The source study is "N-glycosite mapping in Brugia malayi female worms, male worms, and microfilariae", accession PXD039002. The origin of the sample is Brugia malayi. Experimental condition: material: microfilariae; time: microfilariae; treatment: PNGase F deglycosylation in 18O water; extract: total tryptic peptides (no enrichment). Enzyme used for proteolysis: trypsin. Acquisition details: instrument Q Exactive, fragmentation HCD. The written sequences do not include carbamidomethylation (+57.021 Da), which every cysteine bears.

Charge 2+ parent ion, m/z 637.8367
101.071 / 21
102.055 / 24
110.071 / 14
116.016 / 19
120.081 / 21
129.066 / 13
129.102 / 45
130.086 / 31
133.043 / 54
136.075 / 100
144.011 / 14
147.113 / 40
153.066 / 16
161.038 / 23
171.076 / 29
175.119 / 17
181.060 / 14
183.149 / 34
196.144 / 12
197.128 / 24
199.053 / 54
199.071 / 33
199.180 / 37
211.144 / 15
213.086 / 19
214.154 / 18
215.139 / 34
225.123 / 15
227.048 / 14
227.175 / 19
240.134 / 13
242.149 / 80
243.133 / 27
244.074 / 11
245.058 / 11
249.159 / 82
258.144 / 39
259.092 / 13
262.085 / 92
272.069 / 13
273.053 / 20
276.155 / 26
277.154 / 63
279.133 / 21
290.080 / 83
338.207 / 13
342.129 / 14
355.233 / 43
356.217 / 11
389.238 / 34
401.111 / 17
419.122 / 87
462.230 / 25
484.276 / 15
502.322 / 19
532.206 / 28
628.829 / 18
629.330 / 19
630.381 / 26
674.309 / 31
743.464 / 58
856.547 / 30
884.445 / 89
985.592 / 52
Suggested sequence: CEEIIQIIEK [99%]
Modifications: only the fixed ones; Calculated monoisotopic mass: 1273.6588 Da; Precursor error: +0.0 ppm; Organism: Brugia malayi
Identified fragments:
101.071 / 21 (imm(Q))
102.055 / 24 (imm(E))
110.071 / 14 (?)
116.016 / 19 (?)
120.081 / 21 (?)
129.066 / 13 (?)
129.102 / 45 (y1-H2O)
130.086 / 31 (y1-NH3)
133.043 / 54 (a1)
136.075 / 100 (?)
144.011 / 14 (?)
147.113 / 40 (y1)
153.066 / 16 (?)
161.038 / 23 (?)
171.076 / 29 (?)
175.119 / 17 (?)
181.060 / 14 (?)
183.149 / 34 (?)
196.144 / 12 (?)
197.128 / 24 (?)
199.053 / 54 (?)
199.071 / 33 (?)
199.180 / 37 (?)
211.144 / 15 (?)
213.086 / 19 (?)
214.154 / 18 (?)
215.139 / 34 (?)
225.123 / 15 (?)
227.048 / 14 (?)
227.175 / 19 (?)
240.134 / 13 (?)
242.149 / 80 (?)
243.133 / 27 (?)
244.074 / 11 (?)
245.058 / 11 (?)
249.159 / 82 (?)
258.144 / 39 (y2-H2O)
259.092 / 13 (?)
262.085 / 92 (a2)
272.069 / 13 (b2-H2O)
273.053 / 20 (?)
276.155 / 26 (y2)
277.154 / 63 (?)
279.133 / 21 (?)
290.080 / 83 (b2)
338.207 / 13 (EII-H2O internal)
342.129 / 14 (?)
355.233 / 43 (IIQ internal)
356.217 / 11 (EII internal)
389.238 / 34 (y3)
401.111 / 17 (b3-H2O)
419.122 / 87 (b3)
462.230 / 25 (?)
484.276 / 15 (EIIQ internal)
502.322 / 19 (y4)
532.206 / 28 (b4)
628.829 / 18 (precursor-H2O^2)
629.330 / 19 (precursor-H2O^2 isotope)
630.381 / 26 (y5)
674.309 / 31 (?)
743.464 / 58 (y6)
856.547 / 30 (y7)
884.445 / 89 (?)
985.592 / 52 (y8)